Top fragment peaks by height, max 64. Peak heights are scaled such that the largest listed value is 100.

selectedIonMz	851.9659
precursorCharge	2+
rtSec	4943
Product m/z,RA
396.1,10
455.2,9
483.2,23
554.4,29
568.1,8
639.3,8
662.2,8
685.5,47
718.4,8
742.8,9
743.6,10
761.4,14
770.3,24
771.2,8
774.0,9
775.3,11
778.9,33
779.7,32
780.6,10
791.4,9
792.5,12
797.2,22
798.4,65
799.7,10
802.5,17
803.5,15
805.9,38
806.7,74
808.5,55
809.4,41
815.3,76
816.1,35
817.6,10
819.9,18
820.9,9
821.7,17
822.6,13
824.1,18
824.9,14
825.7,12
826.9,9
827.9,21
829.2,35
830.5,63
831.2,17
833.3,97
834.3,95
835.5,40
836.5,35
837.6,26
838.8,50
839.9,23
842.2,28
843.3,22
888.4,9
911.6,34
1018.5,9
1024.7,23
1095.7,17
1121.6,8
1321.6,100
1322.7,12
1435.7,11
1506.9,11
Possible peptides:
1) VPANPEALLLMASSQR(+6.02) (99%)
Mods: a heavy SILAC label on R16; Formula: C67[13C]6H125N21O23S; Precursor error: -0.4 ppm; Share of listed intensity explained: 25%; Bonds covered: 12 of 15; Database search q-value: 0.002; Organism: Mus musculus; Neutral mass: 1701.917 Da
Peak labels:
y12 1321.6
y7 798.4
y6 685.5
y8 911.6
y5 554.4
y4 483.2
y9 1024.7
y15^2 802.5
y10 1095.7
b8 792.5
y12 iso1 1322.7
y14 1506.9
y13 1435.7
y3 396.1
b10 1018.5
y13^2 718.4

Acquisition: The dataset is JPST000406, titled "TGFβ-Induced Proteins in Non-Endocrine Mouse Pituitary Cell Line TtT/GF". This one is from Mus musculus. Sample details: strain: TtT/GF; material: cultured cells; silac mix: vehicle (light) and SB431542 TGFβ receptor I inhibitor (heavy); fraction: fraction 11. The protease here was trypsin. The instrument used was LTQ Orbitrap. Low-resolution MS/MS; allow 0.5 m/z on fragment masses.